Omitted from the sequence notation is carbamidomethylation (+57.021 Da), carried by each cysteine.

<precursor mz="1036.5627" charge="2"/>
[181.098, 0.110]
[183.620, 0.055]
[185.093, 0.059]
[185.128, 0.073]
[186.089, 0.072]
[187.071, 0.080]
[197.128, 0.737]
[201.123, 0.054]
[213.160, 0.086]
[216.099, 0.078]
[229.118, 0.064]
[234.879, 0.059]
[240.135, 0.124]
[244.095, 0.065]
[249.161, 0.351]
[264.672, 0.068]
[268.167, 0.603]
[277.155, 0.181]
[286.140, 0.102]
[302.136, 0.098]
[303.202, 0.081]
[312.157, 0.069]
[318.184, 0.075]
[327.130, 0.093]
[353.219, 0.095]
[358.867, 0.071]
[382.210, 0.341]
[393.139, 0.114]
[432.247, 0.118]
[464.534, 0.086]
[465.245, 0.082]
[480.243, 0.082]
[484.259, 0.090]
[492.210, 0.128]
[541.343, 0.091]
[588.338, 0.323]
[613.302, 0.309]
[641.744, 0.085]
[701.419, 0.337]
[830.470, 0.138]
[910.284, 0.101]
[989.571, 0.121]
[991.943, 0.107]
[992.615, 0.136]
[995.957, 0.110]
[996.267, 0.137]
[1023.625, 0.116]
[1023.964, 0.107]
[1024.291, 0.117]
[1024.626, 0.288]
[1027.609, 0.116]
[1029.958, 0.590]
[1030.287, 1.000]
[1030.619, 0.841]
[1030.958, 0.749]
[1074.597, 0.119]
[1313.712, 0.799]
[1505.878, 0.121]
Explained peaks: internal-PAA = 240.135, a2 = 249.161, internal-PVA = 268.167, b2 = 277.155, internal-GVE = 286.140, y3 = 303.202, internal-PVAN = 382.210, y4 = 432.247, internal-PAAML = 484.259, y6 = 588.338, internal-PAAMLE = 613.302, y7 = 701.419, y8 = 830.470, y10 = 1074.597, y13 = 1313.712
Match: LYPVANTPAAMLELGVEGVK
Chance of being right: 90%
Lower-ranked matches: nothing close
Mods: none
Theoretical neutral mass: 2071.1024 Da
Precursor mass error: +4.1 ppm
Share of listed intensity explained: 35%
Backbone bonds with an ion: 8 of 19
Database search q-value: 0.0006
Order not shown by the fragments: L1-Y2, P3-T7, P8-A10, M11-L12, G15-V16, G18-K20

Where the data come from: Sample conditions: organism: Escherichia coli prey with Bdellovibrio bacteriovorus predator; strain: B. bacteriovorus HD100 Δbd0875 on E. coli S17-1; material: empty bdelloplasts enriched by Percoll gradient; genotype: predator deletion of bd0875 (MIDAS adhesin). Protein digestion was performed with trypsin. The fragmentation method was HCD, and the measurements were made on Q Exactive.